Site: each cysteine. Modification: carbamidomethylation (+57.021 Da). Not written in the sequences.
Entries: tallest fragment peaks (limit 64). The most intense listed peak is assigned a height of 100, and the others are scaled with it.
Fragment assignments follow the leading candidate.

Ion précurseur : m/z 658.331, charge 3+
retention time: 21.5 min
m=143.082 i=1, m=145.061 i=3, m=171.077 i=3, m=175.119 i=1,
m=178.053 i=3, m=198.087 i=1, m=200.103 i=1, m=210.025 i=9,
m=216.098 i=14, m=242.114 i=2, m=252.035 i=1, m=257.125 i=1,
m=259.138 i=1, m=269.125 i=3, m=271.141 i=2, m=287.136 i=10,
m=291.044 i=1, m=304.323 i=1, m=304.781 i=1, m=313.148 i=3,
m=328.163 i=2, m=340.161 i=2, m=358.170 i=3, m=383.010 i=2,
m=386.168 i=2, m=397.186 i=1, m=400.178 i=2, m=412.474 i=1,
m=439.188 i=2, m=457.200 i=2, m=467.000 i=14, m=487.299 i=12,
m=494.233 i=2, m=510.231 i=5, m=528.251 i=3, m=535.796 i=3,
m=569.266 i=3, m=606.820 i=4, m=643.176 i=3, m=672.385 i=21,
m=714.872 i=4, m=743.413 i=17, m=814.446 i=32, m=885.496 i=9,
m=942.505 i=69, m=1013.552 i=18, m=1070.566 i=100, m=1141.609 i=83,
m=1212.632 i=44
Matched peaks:
ion	m/z
y1 +R	175.119
y4 +PSK	487.299
y6 +GQ	672.385
y7 +A	743.413
y8 +A	814.446
y9 +A	885.496
y10 +G	942.505
y11 +A	1013.552
y12 +G	1070.566
y12²⁺	535.796
y13 +A	1141.609
y14 +A	1212.632
y14²⁺	606.820
b2 +SG	145.061
b3 +A	216.098
b4 +A	287.136
b5 +A	358.170
b3-H2O	198.087
b4-H2O	269.125
b5-H2O	340.161
b7-H2O	528.251
a4	259.138
int AA	143.082
int GAA	200.103
int AGQ	257.125
int GAAA	271.141
int QPS	313.148
int AAGQ	328.163
Proposed peptide: SGAAASTSGAAAGAGAAAGQPSKR (firm, 99%)
PTMs: none
Chemical formula: C78H133N29O31
Theoretical neutral mass: 1971.9722 Da
Protein: peptidylprolyl isomerase (CHLRE_02g092250v5, A0A2K3E1B6)
Protein's organism: Chlamydomonas reinhardtii
Residues whose order the peaks leave open: S1-G2, S6-A10, G19-Q20, P21-K23

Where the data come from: This sample is of Chlamydomonas reinhardtii origin. Recorded for this sample: material: isolated lipid droplets; treatment: nitrogen starvation; genotype: abhd1-2 knockout. Digestion protease: trypsin. MS used: Q Exactive HF.